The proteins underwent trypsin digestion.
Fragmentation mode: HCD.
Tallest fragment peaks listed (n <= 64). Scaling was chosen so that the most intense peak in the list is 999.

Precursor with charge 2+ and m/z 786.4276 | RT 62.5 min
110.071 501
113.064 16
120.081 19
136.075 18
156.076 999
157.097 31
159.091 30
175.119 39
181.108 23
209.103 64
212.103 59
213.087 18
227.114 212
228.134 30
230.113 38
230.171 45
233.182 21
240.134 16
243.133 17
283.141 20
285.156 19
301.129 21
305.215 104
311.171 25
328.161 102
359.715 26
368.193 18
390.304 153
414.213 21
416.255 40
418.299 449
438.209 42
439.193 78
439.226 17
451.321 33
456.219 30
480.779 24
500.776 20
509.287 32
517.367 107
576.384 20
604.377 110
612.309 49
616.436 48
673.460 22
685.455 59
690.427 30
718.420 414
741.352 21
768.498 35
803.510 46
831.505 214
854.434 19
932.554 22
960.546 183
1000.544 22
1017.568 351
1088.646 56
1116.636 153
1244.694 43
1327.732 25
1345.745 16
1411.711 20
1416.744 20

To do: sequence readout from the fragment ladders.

The precursor m/z of 786.4276 at charge 2+ translates to a neutral mass of 1570.841 Da.

Stepping through the y ions from the C-terminus, beginning from water plus a proton (19.018):
y1 156.076: +137.058 = H
y2 227.114: +71.038 = A
y3 328.161: +101.047 = T
y4 456.219: +128.058 = Q
y ion 612.309: +156.090 = a gap consistent with R, or G + V
y ion 741.352: +129.043 = E
y ion 854.434: +113.082 = L/I
Beyond the last y ion, up to the whole peptide (MH+): 717.41 = a gap of unknown composition

b ladder as read from the N-terminus, with a proton (1.007) as the base:
b1 418.299: +417.292 = L/I with the terminal +304.21
b2 604.377: +186.078 = W
b3 718.420: +114.043 = N
b4 831.505: +113.085 = L/I
b5 960.546: +129.041 = E
b6 1017.568: +57.022 = G
b7 1116.636: +99.068 = V
b8 1244.694: +128.058 = Q
b9 1345.745: +101.051 = T
Delta mass, final b ion to full peptide (MH+ minus water): 208.09 = a gap consistent with A + H

The spectrum matches (+304.21)-IWNLEGVQTAH, whose calculated mass is 1570.843 Da. These steps cannot tell L from I.

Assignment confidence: 99%
Fragment matches:
mz,ion
110.071,imm H
156.076,y1
157.097,int. GV
159.091,imm W
209.103,y2-H2O
212.103,int. QT-H2O
227.114,y2
228.134,int. NL
230.113,int. QT
243.133,int. LE
285.156,int. GVQ
301.129,int. WN
305.215,cleaved tag
328.161,y3
390.304,a1
414.213,int. WNL
418.299,b1
438.209,y4-H2O
439.193,y4-NH3
456.219,y4
576.384,a2
604.377,b2
612.309,y6
690.427,a3
718.420,b3
741.352,y7
803.510,a4
831.505,b4
854.434,y8
932.554,a5
960.546,b5
1000.544,b6-NH3
1017.568,b6
1088.646,a7
1116.636,b7
1244.694,b8
1327.732,b9-H2O
1345.745,b9